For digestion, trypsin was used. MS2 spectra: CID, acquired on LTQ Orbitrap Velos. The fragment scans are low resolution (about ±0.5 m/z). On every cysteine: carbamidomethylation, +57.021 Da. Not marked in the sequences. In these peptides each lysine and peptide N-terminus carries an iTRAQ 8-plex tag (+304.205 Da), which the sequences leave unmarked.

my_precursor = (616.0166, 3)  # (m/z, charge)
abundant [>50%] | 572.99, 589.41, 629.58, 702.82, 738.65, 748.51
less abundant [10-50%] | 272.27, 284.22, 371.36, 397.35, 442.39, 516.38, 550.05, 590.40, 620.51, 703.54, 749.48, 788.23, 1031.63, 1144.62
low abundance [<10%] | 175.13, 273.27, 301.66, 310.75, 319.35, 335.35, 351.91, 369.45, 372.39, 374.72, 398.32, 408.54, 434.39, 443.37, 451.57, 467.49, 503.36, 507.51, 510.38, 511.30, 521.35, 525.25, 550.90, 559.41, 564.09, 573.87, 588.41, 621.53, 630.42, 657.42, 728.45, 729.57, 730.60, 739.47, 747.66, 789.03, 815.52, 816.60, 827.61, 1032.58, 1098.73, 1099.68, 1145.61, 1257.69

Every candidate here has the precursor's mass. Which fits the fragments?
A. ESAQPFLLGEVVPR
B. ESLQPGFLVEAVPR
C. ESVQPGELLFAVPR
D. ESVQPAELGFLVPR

C. b and y ions matched in the spectrum: 6 for A, 7 for B, 18 for C and 9 for D.

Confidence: 0.99
Interpreted peaks: 272.27 is y2, 351.91 is y6^2, 371.36 is y3, 372.39 is y3 M+1, 434.39 is b1, 442.39 is y4, 443.37 is y4 M+1, 503.36 is b2-18, 516.38 is b7^2, 521.35 is b2, 550.05 is y10^2, 564.09 is b8-18^2, 572.99 is b8^2, 589.41 is y5, 590.40 is y5 M+1, 620.51 is b3 or b9-18^2, 629.58 is b9^2, 702.82 is b10^2, 738.65 is b11^2, 748.51 is b4, 749.48 is b4 M+1, 788.23 is b12^2, 815.52 is y7, 816.60 is y7 M+1, 1031.63 is b7, 1032.58 is b7 M+1, 1098.73 is y10, 1099.68 is y10 M+1, 1144.62 is b8, 1145.61 is b8 M+1, 1257.69 is b9